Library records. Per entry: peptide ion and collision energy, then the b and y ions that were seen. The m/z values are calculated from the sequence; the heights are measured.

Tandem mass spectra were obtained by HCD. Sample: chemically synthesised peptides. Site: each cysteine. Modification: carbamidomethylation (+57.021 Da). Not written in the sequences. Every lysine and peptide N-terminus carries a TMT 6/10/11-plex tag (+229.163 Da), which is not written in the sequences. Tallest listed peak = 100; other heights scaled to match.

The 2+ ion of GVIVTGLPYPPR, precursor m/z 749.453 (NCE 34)
175.12 | 21% y1
272.17 | 7% y2
287.19 | 40% b1
369.22 | 47% y3
386.26 | 94% b2
499.34 | 69% b3
532.29 | 4% y4
598.41 | 53% b4
629.34 | 41% y5
699.46 | 26% b5
756.48 | 58% b6
799.45 | 31% y7
869.57 | 100% b7
900.49 | 48% y8
966.62 | 7% b8
999.56 | 58% y9
1112.65 | 56% y10
1129.68 | 57% b9
1211.71 | 17% y11

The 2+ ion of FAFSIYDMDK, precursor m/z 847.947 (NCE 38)
376.28 | 100% y1
377.24 | 59% b1
448.28 | 70% b2
491.30 | 19% y2
595.34 | 43% b3
622.34 | 55% y3
682.38 | 55% b4
737.37 | 20% y4
795.46 | 26% b5
900.43 | 34% y5
958.52 | 15% b6
1013.52 | 10% y6
1073.55 | 37% b7
1100.55 | 19% y7
1247.62 | 14% y8
1318.66 | 15% y9
1319.62 | 24% b9

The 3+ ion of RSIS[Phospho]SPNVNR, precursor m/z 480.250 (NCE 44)
175.12 | 100% y1
193.64 | 49% b1^2
237.16 | 67% b2^2
289.16 | 21% y2
293.70 | 14% b3^2
300.17 | 14% y5^2
386.27 | 8% b1
388.23 | 32% y3
473.30 | 12% b2
502.27 | 52% y4
599.33 | 90% y5
686.36 | 20% y6

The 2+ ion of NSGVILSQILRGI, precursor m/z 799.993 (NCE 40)
132.10 | 2% y1
344.21 | 53% b1
345.22 | 16% y3
431.25 | 25% b2
458.31 | 12% y4
488.27 | 38% b3
571.39 | 9% y5
587.34 | 88% b4
699.45 | 11% y6
700.42 | 100% b5
705.94 | 17% b11^2
734.45 | 5% b12^2
786.48 | 25% y7
813.50 | 41% b6
899.57 | 25% y8
900.54 | 25% b7
1012.65 | 20% y9
1028.59 | 30% b8
1111.72 | 5% y10
1141.68 | 9% b9
1168.74 | 17% y11
1255.77 | 22% y12